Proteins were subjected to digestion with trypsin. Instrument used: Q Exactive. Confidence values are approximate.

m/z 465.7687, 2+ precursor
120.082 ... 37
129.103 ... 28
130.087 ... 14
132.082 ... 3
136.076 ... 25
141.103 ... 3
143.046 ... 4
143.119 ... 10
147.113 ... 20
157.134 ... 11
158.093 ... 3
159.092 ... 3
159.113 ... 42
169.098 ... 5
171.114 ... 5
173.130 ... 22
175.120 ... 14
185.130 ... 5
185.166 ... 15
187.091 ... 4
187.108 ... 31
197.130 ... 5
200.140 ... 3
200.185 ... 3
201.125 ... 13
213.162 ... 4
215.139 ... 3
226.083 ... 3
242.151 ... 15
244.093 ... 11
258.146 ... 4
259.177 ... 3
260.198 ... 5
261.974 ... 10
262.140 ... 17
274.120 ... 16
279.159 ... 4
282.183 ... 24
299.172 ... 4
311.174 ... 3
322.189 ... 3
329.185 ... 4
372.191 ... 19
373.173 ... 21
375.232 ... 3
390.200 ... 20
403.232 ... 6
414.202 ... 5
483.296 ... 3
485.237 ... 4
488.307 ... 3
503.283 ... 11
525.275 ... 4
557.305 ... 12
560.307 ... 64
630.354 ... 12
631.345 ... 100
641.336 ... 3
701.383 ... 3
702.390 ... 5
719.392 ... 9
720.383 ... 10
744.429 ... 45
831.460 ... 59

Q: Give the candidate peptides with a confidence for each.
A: VSLAGLQDK (confidence 99%)

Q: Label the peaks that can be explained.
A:
631.345,y6
560.307,y5
831.460,y8
744.429,y7
159.113,a2
187.108,b2
129.103,y1-H2O
282.183,b3-H2O
173.130,int(SL-CO)
373.173,y3-NH3
147.113,y1
390.200,y3
372.191,y3-H2O
262.140,y2
242.151,int(LQ)
130.087,y1-NH3
201.125,int(SL)
244.093,int(QD)
157.134,int(LA-CO)
503.283,y4
143.119,int(GL-CO)
414.202,int(GLQD)
169.098,b2-H2O
171.114,int(GL)
185.130,int(LA)
329.185,int(SLAG)
299.172,int(GLQ)